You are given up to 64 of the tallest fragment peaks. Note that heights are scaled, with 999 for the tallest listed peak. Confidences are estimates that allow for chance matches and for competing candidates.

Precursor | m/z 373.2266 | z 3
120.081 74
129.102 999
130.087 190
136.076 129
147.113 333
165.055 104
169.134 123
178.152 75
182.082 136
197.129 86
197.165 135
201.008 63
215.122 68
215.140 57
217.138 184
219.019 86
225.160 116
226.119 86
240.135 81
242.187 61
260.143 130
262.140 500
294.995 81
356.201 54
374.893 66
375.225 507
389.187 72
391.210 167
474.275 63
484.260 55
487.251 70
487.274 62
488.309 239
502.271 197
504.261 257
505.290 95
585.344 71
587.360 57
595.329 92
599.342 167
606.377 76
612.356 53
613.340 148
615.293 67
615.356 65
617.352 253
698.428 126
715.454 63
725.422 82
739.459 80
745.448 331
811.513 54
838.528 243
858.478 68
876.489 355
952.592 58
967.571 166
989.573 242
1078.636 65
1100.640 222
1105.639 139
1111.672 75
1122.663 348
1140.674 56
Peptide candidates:
* KLMKEILDK (secure)
Mods: none
Theoretical neutral mass: 1116.6577 Da
Intensity explained: 55%
Measured neutral mass: 1116.658 Da
Order taken from the database: none
Assigned peaks: {"129.102": "y1-H2O+", "130.087": "y1-NH3+", "147.113": "y1+", "225.160": "b2-NH3+", "242.187": "b2+", "260.143": "internal MK", "262.140": "y2+", "356.201": "b3-NH3+", "375.225": "y3+", "389.187": "internal MKE", "488.309": "y4+", "502.271": "internal LMKE", "599.342": "y5-H2O+", "612.356": "b5-H2O+", "613.340": "b5-NH3+", "617.352": "y5+", "745.448": "y6+", "838.528": "b7-H2O+", "858.478": "y7-H2O+", "876.489": "y7+", "989.573": "y8+"}

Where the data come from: Sampled organism(s): Homo sapiens. Sample conditions: strain: ECN90 beta-cell line; material: pancreatic beta cells; treatment: interferon-alpha; fraction: odd HPLC fractions pool. Protease: none. Source instrument: Q Exactive HF.